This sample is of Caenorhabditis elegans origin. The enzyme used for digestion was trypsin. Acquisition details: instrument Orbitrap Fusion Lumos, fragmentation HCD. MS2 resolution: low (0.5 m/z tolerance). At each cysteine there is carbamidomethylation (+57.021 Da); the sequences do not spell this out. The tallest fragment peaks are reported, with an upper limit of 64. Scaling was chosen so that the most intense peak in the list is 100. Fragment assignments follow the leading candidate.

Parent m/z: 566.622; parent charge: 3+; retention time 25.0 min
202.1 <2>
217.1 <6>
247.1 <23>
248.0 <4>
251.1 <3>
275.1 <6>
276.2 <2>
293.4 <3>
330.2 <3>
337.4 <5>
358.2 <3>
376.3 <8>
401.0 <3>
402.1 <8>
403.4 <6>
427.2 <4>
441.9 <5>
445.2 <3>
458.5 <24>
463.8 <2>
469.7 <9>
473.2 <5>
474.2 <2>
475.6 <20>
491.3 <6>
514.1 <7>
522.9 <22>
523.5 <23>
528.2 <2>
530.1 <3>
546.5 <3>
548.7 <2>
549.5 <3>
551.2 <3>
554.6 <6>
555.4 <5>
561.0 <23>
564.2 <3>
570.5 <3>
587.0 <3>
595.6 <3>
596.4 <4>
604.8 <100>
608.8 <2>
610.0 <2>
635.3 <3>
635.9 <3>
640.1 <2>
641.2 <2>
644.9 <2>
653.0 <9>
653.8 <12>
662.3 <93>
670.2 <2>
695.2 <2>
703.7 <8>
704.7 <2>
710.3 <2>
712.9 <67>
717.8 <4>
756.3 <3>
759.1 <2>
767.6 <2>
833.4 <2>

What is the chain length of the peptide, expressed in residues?
The peptide is 13 residues long.

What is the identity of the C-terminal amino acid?
It is arginine (R).

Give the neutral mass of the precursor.
The value is 1696.844 Da, the product of (m/z − 1.00728) and 3.

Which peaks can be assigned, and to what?
458.5 -> y7²⁺, 522.9 -> y8²⁺ +E, 604.8 -> y9²⁺ +Y, 662.3 -> y10²⁺ +D, 712.9 -> y11²⁺ +T, 475.6 -> y11³⁺, 275.1 -> b2 +[Gln->pyro-Glu]-QY, 376.3 -> b3 +T, 491.3 -> b4 +D, 653.0 -> y10-H2O²⁺, 703.7 -> y11-H2O²⁺, 473.2 -> b4-H2O, 247.1 -> a2, 469.7 -> y11-H2O³⁺ or y11-NH3³⁺, 561.0 -> p-H2O³⁺, 474.2 -> b4-H2O iso1

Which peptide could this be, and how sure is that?
[Gln->pyro-Glu]-QYTDYEIEKITRR
Confidence: very strong